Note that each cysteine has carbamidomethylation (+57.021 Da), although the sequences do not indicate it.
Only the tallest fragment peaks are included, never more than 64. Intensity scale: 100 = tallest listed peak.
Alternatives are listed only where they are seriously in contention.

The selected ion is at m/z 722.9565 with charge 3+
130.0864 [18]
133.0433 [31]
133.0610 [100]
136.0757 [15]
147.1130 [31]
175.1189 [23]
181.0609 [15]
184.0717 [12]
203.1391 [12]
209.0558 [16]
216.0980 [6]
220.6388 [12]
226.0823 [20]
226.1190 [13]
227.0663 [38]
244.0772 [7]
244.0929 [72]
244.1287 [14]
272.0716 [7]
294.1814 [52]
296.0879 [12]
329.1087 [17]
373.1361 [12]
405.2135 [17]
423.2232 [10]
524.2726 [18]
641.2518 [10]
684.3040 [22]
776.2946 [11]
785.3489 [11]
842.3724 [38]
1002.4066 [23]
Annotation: 147.1130 -> y1 +K, 294.1814 -> y2 +F, 423.2232 -> y3 +E, 524.2726 -> y4 +T, 684.3040 -> y5 +C, 785.3489 -> y6 +T, 842.3724 -> y7 +G, 1002.4066 -> y8 +C, 244.0929 -> b2 +DQ, 373.1361 -> b3 +E, 776.2946 -> b6 +CDK, 130.0864 -> y1-NH3, 405.2135 -> y3-H2O, 226.0823 -> b2-H2O, 227.0663 -> b2-NH3, 216.0980 -> a2, 244.1287 -> int DK, 133.0433 -> immonium C(cam)
Best match: DQECDKFNQCGTCTEFK - 99%
Mods: only the fixed ones
Elemental formula: C87H131N25O34S3
Precursor mass error: +1.1 ppm
Bonds covered: 11 of 16
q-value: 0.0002
Taxon: Equus caballus
Measured neutral mass: 2165.848 Da
Residues whose order the peaks leave open: D1-Q2, C4-K6, F7-Q9

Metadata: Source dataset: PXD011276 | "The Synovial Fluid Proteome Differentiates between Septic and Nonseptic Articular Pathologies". Organism of origin: Equus caballus. Sample conditions: material: synovial fluid; health: healthy; collection: post mortem, abattoir; extract: ProteoMiner low-abundance protein enrichment, on-bead tryptic digest. Protease: trypsin. Note that the instrument was Q Exactive.